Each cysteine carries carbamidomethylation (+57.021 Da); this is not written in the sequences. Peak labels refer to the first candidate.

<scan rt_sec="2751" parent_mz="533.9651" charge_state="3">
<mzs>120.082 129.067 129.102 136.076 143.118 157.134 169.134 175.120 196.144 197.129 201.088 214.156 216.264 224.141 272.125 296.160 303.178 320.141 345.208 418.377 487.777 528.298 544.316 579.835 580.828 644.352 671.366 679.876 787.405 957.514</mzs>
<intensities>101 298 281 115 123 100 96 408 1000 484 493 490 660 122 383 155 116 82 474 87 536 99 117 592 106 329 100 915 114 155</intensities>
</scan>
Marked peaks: 175.120 -> y(1) +R | 345.208 -> y(6) 2+ | 487.777 -> y(9) 2+ +GID | 544.316 -> y(10) 2+ +I | 579.835 -> y(11) 2+ +A | 644.352 -> y(12) 2+ +E | 679.876 -> y(13) 2+ +A | 787.405 -> y(7)-NH3 | 957.514 -> y(9)-NH3 | 671.366 -> y(13)-NH3 2+ | 224.141 -> b(2)-H2O | 296.160 -> b(3)-NH3 | 214.156 -> a(2) | 201.088 -> AE internal | 272.125 -> AEA internal
Candidate: QIAEAIGIDSATVRR (firm)
Chemical formula: C67H118N22O23
Mass error: -0.3 ppm
Intensity explained: 59%
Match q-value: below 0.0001
Organism: Streptococcus mutans
Observed mass: 1598.873 Da

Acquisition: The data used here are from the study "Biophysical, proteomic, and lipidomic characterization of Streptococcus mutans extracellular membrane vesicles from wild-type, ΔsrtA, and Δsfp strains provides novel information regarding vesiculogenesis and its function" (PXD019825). This one is from Streptococcus mutans serotype C. Sample conditions: material: cytoplasmic membrane; medium: Terleckyj defined medium; genotype: sfp deletion. The digest was prepared with trypsin. Measured on Q Exactive HF.